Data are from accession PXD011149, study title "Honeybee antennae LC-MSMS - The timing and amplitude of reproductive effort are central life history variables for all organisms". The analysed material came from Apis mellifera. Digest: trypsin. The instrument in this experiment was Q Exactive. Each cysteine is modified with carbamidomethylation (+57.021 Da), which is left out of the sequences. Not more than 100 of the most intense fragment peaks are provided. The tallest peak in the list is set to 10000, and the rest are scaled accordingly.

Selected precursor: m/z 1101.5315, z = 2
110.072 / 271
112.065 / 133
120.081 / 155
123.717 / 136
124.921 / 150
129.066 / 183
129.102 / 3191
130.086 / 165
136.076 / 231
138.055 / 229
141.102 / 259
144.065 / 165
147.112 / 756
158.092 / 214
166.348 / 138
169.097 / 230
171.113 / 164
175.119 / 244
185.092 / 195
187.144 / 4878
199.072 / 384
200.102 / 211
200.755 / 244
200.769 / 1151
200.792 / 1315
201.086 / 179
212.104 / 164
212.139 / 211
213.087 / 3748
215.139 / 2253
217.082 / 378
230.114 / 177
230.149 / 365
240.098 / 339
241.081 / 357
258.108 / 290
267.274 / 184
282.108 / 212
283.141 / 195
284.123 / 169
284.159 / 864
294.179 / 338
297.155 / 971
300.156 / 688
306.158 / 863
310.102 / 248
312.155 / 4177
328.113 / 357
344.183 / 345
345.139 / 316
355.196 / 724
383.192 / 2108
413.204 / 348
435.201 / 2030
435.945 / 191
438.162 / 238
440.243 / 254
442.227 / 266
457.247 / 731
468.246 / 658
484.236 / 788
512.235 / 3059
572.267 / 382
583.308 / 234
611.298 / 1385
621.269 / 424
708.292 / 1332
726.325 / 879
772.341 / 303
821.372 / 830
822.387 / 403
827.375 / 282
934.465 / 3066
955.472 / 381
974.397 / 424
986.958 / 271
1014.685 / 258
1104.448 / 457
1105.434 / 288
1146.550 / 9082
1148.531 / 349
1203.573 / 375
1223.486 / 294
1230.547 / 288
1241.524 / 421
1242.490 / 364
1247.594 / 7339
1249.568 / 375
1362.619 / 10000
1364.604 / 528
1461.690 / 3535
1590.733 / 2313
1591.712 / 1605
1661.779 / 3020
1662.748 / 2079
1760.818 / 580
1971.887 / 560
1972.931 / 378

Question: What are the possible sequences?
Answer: TKPDVAEVDTPDILSADEMR - 98%

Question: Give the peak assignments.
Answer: {"y1-NH3": 158.09, "int. VA": 171.11, "y1": 175.12, "int. PD-CO": 185.09, "int. DT-H2O": 199.07, "int. AE": 201.09, "b2-H2O": 212.14, "int. PD": 213.09, "int. DT": 217.08, "b2": 230.15, "int. VAE": 300.16, "y2": 306.16, "int. PDV": 312.16, "int. PDVA": 383.19, "int. VDTP": 413.20, "y3": 435.20, "b4": 442.23, "int. PDVAE": 512.24, "int. PDVAEV": 611.30, "y5": 621.27, "y6": 708.29, "y7": 821.37, "y15-H2O++": 822.39, "y8": 934.47, "b9": 955.47, "y18++": 986.96, "y10": 1146.55, "y11-NH3": 1230.55, "y11": 1247.59, "y12": 1362.62, "y13": 1461.69, "y14": 1590.73, "y15": 1661.78, "y16": 1760.82, "y18": 1972.93}

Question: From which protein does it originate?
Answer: Uncharacterized protein LOC412543 isoform X1 (412543, A0A7M7R7L3), residues 67 to 86.

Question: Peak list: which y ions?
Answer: y1, y2, y3, y5, y6, y7, y8, y10, y11, y12, y13, y14, y15, y16 and y18.